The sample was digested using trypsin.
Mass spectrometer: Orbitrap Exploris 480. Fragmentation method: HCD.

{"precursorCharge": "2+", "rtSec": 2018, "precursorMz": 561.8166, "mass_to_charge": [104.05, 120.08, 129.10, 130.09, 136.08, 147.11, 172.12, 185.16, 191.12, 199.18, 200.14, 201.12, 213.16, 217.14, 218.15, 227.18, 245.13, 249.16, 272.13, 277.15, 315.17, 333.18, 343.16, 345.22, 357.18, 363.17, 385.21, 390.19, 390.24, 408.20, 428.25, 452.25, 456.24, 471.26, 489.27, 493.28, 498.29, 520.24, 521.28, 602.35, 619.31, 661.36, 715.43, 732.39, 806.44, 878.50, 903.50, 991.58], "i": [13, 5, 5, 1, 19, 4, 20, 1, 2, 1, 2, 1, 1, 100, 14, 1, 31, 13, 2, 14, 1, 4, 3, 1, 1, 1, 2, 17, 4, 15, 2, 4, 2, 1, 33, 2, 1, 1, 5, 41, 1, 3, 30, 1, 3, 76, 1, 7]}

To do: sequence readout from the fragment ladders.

Taking the precursor at m/z 561.8166 with its charge of 2+, we get a neutral mass of 1121.619 Da.

y ladder, read from the C-terminal end, beginning with water plus a proton (19.018):
y1 147.11: +128.09 = K
y2 218.15: +71.04 = A
y3 333.18: +115.03 = D
y? 489.27: +156.09 = tentatively R, or G + V, order unknown
y? 602.35: +113.08 = L/I
y? 715.43: +113.08 = L/I
y? 878.50: +163.07 = Y
y? 991.58: +113.08 = L/I
Gap between the last y ion and the whole peptide (MH+): 131.05 = M

The b-ion series, read from the N-terminus, with a start of 1.007 (one proton):
b2 245.13: +244.12 = tentatively F + P, or L/I + M, order unknown
b3 408.20: +163.07 = Y
b4 521.28: +113.08 = L/I

These singly charged ions give only part of the sequence: MLYLL{156.09}DAK. L stands for leucine or isoleucine, which have the same mass.

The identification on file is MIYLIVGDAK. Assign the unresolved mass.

VG accounts for the 156.09 gap (calc. 156.090).
Calculated mass 1121.615 Da; observed 1121.619 Da.

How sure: near certain, 99%
Peak annotations: a2 = 217.14 | y8 = 878.50 | y6 = 602.35 | y5 = 489.27 | b2 = 245.13 | y7 = 715.43 | immonium Y = 136.08 | b3 = 408.20 | int. IY = 277.15 | y2 = 218.15 | int. IY-CO = 249.16 | immonium M = 104.05 | y9 = 991.58 | b4 = 521.28 | y1-H2O = 129.10 | y3 = 333.18 | y1 = 147.11 | int. VGDA = 343.16 | int. VGD = 272.13 | int. IVGD = 385.21 | a4 = 493.28 | y2-H2O = 200.14 | y5-H2O = 471.26 | y2-NH3 = 201.12 | int. IV = 213.16 | int. LI = 227.18 | y1-NH3 = 130.09 | int. LI-CO = 199.18 | y3-H2O = 315.17 | int. IV-CO = 185.16